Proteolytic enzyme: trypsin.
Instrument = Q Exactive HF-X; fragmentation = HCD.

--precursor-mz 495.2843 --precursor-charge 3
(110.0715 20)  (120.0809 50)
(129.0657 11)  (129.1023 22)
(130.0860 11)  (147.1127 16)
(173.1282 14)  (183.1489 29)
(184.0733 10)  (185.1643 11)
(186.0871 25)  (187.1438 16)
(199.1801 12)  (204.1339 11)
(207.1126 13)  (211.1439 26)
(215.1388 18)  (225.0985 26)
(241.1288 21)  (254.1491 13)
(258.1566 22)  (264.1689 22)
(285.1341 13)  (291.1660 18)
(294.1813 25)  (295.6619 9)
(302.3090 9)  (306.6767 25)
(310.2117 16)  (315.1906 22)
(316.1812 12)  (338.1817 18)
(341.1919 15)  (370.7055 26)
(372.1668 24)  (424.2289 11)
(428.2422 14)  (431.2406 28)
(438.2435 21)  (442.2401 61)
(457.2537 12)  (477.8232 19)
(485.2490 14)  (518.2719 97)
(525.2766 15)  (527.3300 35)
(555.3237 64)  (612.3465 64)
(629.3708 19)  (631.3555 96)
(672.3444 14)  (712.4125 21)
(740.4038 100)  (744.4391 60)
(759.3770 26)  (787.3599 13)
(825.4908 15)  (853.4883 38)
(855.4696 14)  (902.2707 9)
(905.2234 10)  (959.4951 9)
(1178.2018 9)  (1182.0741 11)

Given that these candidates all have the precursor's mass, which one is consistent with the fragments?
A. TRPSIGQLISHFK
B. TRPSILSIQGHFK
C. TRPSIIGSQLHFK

Choice A (TRPSIGQLISHFK).

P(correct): 0.99
Interpreted peaks:
110.0715,immonium H
120.0809,immonium F
129.1023,y1-H2O
130.0860,y1-NH3
147.1127,y1
186.0871,GQ internal
225.0985,SH internal
241.1288,b2-NH3
258.1566,b2
285.1341,HF internal
294.1813,y2
306.6767,b6++
316.1812,y5++
338.1817,b3-NH3
341.1919,RPS internal
370.7055,b7++
372.1668,SHF internal
424.2289,b4-H2O
428.2422,y7-NH3++
431.2406,y3
442.2401,b4
485.2490,ISHF internal
518.2719,y4
527.3300,a5
555.3237,b5
612.3465,b6
631.3555,y5
712.4125,a7
740.4038,b7
744.4391,y6
825.4908,a8
853.4883,b8
855.4696,y7-NH3